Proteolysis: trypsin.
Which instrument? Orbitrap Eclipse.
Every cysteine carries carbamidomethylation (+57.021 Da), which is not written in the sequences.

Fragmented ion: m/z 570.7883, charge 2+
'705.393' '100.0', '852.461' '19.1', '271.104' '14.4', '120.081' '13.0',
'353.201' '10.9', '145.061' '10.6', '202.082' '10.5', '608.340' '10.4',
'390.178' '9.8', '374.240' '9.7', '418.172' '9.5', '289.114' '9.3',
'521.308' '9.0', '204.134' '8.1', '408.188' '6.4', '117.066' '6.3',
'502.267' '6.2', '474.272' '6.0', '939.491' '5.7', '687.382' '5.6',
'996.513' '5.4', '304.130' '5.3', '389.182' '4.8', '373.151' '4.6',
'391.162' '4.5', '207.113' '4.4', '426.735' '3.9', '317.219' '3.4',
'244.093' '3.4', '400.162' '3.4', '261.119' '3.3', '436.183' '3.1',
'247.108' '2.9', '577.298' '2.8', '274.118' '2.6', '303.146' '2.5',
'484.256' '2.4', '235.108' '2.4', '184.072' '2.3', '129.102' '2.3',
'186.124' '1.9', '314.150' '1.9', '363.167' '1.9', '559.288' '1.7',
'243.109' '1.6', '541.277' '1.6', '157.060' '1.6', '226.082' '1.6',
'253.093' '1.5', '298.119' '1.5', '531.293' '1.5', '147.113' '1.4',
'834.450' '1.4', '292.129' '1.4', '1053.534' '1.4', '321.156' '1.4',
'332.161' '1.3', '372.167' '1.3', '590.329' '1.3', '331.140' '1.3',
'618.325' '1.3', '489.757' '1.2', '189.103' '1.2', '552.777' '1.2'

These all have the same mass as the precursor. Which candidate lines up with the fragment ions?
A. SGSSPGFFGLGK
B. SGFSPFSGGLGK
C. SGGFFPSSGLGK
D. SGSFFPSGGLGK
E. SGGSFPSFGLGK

Answer: E

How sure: firm, 99%
Peaks accounted for:
m/z 117.066: a2
m/z 120.081: immonium F
m/z 129.102: y1-H2O
m/z 145.061: b2
m/z 147.113: y1
m/z 184.072: b3-H2O
m/z 186.124: y2-H2O
m/z 202.082: b3
m/z 204.134: y2
m/z 207.113: SF-CO internal
m/z 235.108: SF internal
m/z 261.119: a4
m/z 271.104: b4-H2O
m/z 274.118: GSF-H2O internal
m/z 289.114: b4
m/z 292.129: GSF internal
m/z 314.150: SFP-H2O internal
m/z 317.219: y3
m/z 332.161: SFP internal
m/z 353.201: y7^2
m/z 374.240: y4
m/z 389.182: GSFP internal
m/z 408.188: a5
m/z 418.172: b5-H2O
m/z 426.735: y8^2
m/z 436.183: b5
m/z 489.757: y10-H2O^2
m/z 502.267: PSFGL internal
m/z 521.308: y5
m/z 559.288: PSFGLG internal
m/z 590.329: y6-H2O
m/z 608.340: y6
m/z 687.382: y7-H2O
m/z 705.393: y7
m/z 834.450: y8-H2O
m/z 852.461: y8
m/z 939.491: y9
m/z 996.513: y10
m/z 1053.534: y11